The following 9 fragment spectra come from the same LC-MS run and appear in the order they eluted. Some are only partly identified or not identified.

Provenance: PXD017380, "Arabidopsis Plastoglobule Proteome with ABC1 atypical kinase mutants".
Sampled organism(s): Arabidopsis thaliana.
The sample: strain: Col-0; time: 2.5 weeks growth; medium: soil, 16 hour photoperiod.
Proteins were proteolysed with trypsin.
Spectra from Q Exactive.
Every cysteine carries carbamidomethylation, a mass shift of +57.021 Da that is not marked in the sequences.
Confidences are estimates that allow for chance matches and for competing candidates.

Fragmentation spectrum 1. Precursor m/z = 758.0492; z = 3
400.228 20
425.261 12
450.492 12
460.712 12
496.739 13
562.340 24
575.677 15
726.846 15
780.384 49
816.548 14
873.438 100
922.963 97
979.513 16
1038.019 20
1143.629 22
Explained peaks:
| m/z | ion |
|---|---|
| 425.261 | y3 |
| 496.739 | b10-H2O++ |
| 780.384 | y12++ |
| 873.438 | y14++ |
| 922.963 | y15++ |
| 979.513 | y16++ |
Top candidate: AGADIVSVHCE[Methyl]QQSTIHLHR
Conf.: 30%

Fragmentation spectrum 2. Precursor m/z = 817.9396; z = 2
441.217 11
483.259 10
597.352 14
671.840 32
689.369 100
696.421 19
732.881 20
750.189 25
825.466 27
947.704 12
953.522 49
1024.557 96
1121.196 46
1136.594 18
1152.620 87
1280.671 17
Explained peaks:
| m/z | ion |
|---|---|
| 483.259 | b5 |
| 597.352 | y5 |
| 689.369 | y12++ |
| 696.421 | y6 |
| 732.881 | y13++ |
| 825.466 | y7 |
| 953.522 | y8 |
| 1024.557 | y9 |
| 1152.620 | y10 |
| 1280.671 | y11 |
Top candidate: VASPQQAQEVH[Oxidation]VAVR
Conf.: 70%

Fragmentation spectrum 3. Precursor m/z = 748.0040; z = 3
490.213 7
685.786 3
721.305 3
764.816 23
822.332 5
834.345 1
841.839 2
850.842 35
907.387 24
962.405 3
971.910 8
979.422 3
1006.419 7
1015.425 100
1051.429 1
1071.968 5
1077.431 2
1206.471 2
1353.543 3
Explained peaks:
| m/z | ion |
|---|---|
| 490.213 | y7++ |
| 685.786 | y10++ |
| 721.305 | y11++ |
| 764.816 | y12++ |
| 822.332 | y13++ |
| 834.345 | y6-NH3 |
| 841.839 | y14-H2O++ |
| 850.842 | y14++ |
| 907.387 | y15++ |
| 962.405 | y7-NH3 |
| 971.910 | y16++ |
| 979.422 | y7 |
| 1006.419 | y17-H2O++ |
| 1015.425 | y17++ |
| 1071.968 | y18++ |
| 1077.431 | y8-NH3 |
| 1206.471 | y9-NH3 |
| 1353.543 | y10-NH3 |
Top candidate: VISELGDSAFEDQCGR[Methyl]CER
Conf.: 55%
Other contenders: VISELGDSAFEDQCGRCE[Methyl]R (prob. 25%); VISELGDSAFEDQCGRCER[Methyl] (prob. 5%)

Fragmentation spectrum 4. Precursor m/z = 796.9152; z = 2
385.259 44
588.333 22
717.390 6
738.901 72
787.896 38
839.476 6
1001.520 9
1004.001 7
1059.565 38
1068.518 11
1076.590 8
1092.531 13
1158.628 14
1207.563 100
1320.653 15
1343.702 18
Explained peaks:
| m/z | ion |
|---|---|
| 385.259 | y3 |
| 588.333 | y10++ |
| 738.901 | y13++ |
| 787.896 | precursor-NH3++ |
| 839.476 | y7-NH3 |
| 1059.565 | y9-NH3 |
| 1076.590 | y9 |
| 1092.531 | b10 |
| 1158.628 | y10-NH3 |
| 1207.563 | b11 |
| 1320.653 | b12 |
Top candidate: DTAEVGYSLRDLPR as its M+1 isotope
Conf.: 90%
Mods: none
Calculated mass: 1590.8002 Da

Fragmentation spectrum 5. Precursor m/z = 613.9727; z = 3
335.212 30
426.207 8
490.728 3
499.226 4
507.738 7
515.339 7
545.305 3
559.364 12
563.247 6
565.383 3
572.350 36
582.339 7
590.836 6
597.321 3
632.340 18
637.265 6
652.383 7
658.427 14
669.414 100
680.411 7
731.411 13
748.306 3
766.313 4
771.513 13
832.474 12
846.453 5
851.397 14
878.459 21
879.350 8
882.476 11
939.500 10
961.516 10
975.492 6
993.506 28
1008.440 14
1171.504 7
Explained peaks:
| m/z | ion |
|---|---|
| 335.212 | y6++ |
| 515.339 | y4 |
| 572.350 | y5 |
| 652.383 | y6-NH3 |
| 669.414 | y6 |
| 748.306 | b6-H2O |
| 766.313 | b6 |
| 832.474 | y7 |
| 961.516 | y8 |
| 1008.440 | b8 |
| 1171.504 | b9 |
Top candidate: WNPSKEIEYPGQVLR and an aluminium ion in place of three protons (+23.958 Da), position not fixed by the fragments
Conf.: 40%

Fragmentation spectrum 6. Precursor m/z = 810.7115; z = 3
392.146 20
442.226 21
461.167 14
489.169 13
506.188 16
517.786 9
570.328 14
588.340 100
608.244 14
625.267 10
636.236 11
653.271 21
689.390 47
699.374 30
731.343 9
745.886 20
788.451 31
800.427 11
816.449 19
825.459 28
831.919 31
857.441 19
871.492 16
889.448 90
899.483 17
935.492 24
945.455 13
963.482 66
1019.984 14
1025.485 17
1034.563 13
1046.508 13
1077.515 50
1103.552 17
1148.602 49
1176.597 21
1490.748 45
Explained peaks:
| m/z | ion |
|---|---|
| 392.146 | b3 |
| 489.169 | b4-NH3 |
| 506.188 | b4 |
| 517.786 | y9++ |
| 570.328 | y5-H2O |
| 588.340 | y5 |
| 625.267 | a5 |
| 636.236 | b5-NH3 |
| 653.271 | b5 |
| 689.390 | y6 |
| 745.886 | y13++ |
| 788.451 | y7 |
| 831.919 | y15++ |
| 857.441 | y16-CH4SO++ |
| 871.492 | y8-CH4SO |
| 889.448 | y16++ |
| 935.492 | y8 |
| 1019.984 | y18++ |
| 1034.563 | y9 |
| 1077.515 | y19++ |
| 1148.602 | y10 |
| 1490.748 | y13 |
Top candidate: FEDNFDATS[Formyl]NLNVM[Oxidation]VTPTDKK
Conf.: 85%
Mods: formylation on S9 and oxidation on M14
Calculated mass: 2429.1057 Da
Precursor error: +2.9 ppm

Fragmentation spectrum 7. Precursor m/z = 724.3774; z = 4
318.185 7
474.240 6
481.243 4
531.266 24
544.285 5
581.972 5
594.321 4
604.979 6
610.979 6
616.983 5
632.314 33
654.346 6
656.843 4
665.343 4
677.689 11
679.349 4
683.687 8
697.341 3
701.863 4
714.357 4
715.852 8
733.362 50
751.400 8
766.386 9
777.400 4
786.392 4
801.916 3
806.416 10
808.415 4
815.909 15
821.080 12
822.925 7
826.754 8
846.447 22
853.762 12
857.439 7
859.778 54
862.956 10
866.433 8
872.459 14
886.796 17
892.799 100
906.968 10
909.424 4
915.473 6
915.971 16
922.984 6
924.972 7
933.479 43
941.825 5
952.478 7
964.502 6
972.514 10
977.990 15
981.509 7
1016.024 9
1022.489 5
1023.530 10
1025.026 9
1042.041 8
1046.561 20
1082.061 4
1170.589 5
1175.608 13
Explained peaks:
| m/z | ion |
|---|---|
| 318.185 | b3 |
| 474.240 | y5 |
| 481.243 | internal VVH[Oxidation]E |
| 531.266 | y6 |
| 616.983 | b17+++ |
| 632.314 | y7 |
| 656.843 | y13++ |
| 683.687 | b19+++ |
| 733.362 | y8 |
| 806.416 | y17++ |
| 826.754 | y24+++ |
| 846.447 | y9 |
| 859.778 | y25+++ |
| 862.956 | y18++ |
| 892.799 | y26+++ |
| 915.473 | y10-H2O |
| 915.971 | b17-H2O++ |
| 924.972 | b17++ |
| 933.479 | y10 |
| 941.825 | y27+++ |
| 972.514 | b18-H2O++ |
| 977.990 | y20++ |
| 981.509 | b18++ |
| 1016.024 | b19-H2O++ |
| 1025.026 | b19++ |
| 1042.041 | y21++ |
| 1046.561 | y11 |
| 1170.589 | b10 |
| 1175.608 | y12 |
Top candidate: AFVVH[Oxidation]ELKDDLGKGGHELSLTTGNAGGR
Conf.: 65%

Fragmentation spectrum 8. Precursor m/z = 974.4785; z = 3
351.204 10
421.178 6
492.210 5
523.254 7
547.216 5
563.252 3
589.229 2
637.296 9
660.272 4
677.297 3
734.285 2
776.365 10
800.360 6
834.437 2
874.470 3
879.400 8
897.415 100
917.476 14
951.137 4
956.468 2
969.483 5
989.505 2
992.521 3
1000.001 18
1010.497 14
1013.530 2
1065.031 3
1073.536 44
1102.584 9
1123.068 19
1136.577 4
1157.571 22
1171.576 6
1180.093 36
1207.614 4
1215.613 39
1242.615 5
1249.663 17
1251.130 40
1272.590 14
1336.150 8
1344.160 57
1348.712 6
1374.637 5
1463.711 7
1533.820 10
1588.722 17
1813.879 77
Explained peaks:
| m/z | ion |
|---|---|
| 351.204 | y3 |
| 492.210 | b5 |
| 523.254 | y5 |
| 547.216 | internal PYNGD |
| 563.252 | b6 |
| 637.296 | y6 |
| 677.297 | b7 |
| 776.365 | b8 |
| 800.360 | y7 |
| 879.400 | y8-H2O |
| 897.415 | y8 |
| 956.468 | b18++ |
| 1000.001 | y18++ |
| 1010.497 | y9 |
| 1065.031 | y19-NH3++ |
| 1073.536 | y19++ |
| 1123.068 | y20++ |
| 1157.571 | y10 |
| 1171.576 | y21-NH3++ |
| 1180.093 | y21++ |
| 1215.613 | y22++ |
| 1242.615 | y23-NH3++ |
| 1251.130 | y23++ |
| 1272.590 | y11 |
| 1344.160 | y25++ |
| 1588.722 | y14 |
| 1813.879 | y16 |
Top candidate: AYGEAANVFGKPKTNTDFLPYNGDGFK
Conf.: 99%
Mods: none
Calculated mass: 2920.4032 Da
Precursor error: +3.6 ppm

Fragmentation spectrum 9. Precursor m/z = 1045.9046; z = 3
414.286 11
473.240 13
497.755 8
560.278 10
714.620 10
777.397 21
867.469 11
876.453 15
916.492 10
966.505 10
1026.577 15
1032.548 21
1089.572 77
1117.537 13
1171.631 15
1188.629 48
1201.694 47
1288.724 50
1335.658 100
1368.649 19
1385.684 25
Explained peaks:
| m/z | ion |
|---|---|
| 473.240 | internal PFID |
| 876.453 | y8 |
| 1032.548 | y10 |
| 1089.572 | y11 |
| 1188.629 | y12 |
| 1201.694 | b12 |
| 1288.724 | b13 |
Top candidate: VAGGLTLEHPLISPFIDSVVGGVDTVM[Oxidation]GLPK as its M+1 isotope
Conf.: 50%
Other contenders: VAGGLTLEHPLISPFIDSVVGGVDTVMGLP[Oxidation]K as its M+1 isotope (prob. 5%)